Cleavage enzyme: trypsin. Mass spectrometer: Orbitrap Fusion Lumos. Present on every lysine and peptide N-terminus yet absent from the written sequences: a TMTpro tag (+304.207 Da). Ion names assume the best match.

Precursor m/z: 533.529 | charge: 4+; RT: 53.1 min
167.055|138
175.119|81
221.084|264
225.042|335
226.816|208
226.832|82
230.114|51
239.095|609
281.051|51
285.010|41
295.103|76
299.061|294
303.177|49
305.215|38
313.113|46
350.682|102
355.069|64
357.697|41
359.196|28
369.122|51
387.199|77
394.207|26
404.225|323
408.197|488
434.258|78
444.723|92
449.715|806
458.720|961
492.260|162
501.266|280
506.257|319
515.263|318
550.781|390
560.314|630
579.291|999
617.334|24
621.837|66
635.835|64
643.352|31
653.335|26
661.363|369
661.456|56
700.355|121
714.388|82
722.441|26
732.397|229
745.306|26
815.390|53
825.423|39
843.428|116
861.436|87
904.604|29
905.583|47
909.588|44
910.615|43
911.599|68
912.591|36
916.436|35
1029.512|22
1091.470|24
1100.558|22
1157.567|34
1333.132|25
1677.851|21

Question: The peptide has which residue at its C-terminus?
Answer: R = arginine.

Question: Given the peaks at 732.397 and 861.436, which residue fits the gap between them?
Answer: The interval measures 129.039 and matches glutamate (E), residue mass 129.043.

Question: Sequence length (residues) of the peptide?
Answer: 17 residues.

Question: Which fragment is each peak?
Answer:
579.291	b8^2
458.720	b5^2
449.715	b5-H2O^2
560.314	y5
408.197	b4^2
550.781	b7^2
661.363	y6
404.225	y3
506.257	b6-H2O^2
515.263	b6^2
732.397	y7
700.355	b3
843.428	y8-H2O
350.682	b3^2
861.436	y8
714.388	y7-H2O
175.119	y1
434.258	b1
387.199	y3-NH3
635.835	b9^2
815.390	b4
230.114	int. TQ
303.177	y2
357.697	y7-H2O^2
305.215	tag ion
916.436	b5
1157.567	b8
643.352	y6-H2O
1029.512	b6
1100.558	b7

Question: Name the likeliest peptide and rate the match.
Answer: EHEDTLAGIEATGVTQR (99%)

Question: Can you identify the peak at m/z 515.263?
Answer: mz=515.263; ion=b6^2; description=the first 6 residues (EHEDTL), charge 2+

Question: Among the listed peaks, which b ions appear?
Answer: b1, b3, b4, b5, b6, b7, b8 and b9.

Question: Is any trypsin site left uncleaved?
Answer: Missed sites: 0.